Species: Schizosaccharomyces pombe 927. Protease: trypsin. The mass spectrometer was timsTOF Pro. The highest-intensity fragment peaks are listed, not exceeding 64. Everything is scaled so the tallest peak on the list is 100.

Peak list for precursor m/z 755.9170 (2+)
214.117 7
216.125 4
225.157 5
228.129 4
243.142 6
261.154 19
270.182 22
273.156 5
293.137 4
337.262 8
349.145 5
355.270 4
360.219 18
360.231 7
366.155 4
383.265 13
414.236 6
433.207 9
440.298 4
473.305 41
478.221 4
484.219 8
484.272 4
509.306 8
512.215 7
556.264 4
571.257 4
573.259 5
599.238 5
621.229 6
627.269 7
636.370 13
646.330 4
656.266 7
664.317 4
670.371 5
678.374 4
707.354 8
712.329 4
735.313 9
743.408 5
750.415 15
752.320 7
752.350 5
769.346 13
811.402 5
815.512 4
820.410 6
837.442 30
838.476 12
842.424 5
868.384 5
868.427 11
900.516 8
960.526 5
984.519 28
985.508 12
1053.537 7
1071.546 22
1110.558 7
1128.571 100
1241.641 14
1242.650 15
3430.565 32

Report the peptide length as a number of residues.
Peptide length = 14 residues.

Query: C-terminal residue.
Residue: lysine (K).

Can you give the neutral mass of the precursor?
By the relation M = (m/z − 1.00728) × 2, M is 1509.819 Da.

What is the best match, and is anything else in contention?
  GVLLGSFSNYLVNK 99%

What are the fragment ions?
y10: 1128.571
y4: 473.305
y7: 837.442
y8: 984.519
y9: 1071.546
b3: 270.182
y2: 261.154
y3: 360.219
y6: 750.415
y11 M+1: 1242.650
y11: 1241.641
y5: 636.370
b4: 383.265
b6-H2O: 509.306
FSNY internal: 512.215
y10-H2O: 1110.558
VN internal: 214.117
y9-H2O: 1053.537
y7-NH3: 820.410
b8-H2O: 743.408
a4: 355.270
y10-NH3²⁺: 556.264